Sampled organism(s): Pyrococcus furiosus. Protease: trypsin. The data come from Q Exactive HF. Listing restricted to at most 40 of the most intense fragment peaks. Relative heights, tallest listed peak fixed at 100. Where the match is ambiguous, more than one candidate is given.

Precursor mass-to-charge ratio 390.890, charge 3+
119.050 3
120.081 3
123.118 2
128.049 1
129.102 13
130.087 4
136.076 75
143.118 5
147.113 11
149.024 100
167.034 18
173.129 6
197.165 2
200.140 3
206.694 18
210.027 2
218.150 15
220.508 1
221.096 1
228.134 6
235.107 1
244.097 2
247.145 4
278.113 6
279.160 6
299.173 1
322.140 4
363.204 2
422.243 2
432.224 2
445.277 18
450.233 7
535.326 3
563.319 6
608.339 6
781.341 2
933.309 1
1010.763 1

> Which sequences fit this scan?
{"KSAYIYGGIAK": 0.99}

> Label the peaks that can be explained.
129.102	y1-H2O
130.087	y1-NH3
136.076	imm. Y
147.113	y1
200.140	y2-H2O
218.150	y2
228.134	int GGI
278.113	int YGG
299.173	int GGIA
322.140	int SAY
422.243	a4
432.224	b4-H2O
445.277	y5
450.233	b4
535.326	a5
563.319	b5
608.339	y6

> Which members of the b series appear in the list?
b4 and b5.

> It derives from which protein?
Beta-glucosidase (PF0442, E7FI48), residues 394 to 404.

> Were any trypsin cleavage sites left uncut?
missed=1; after K1.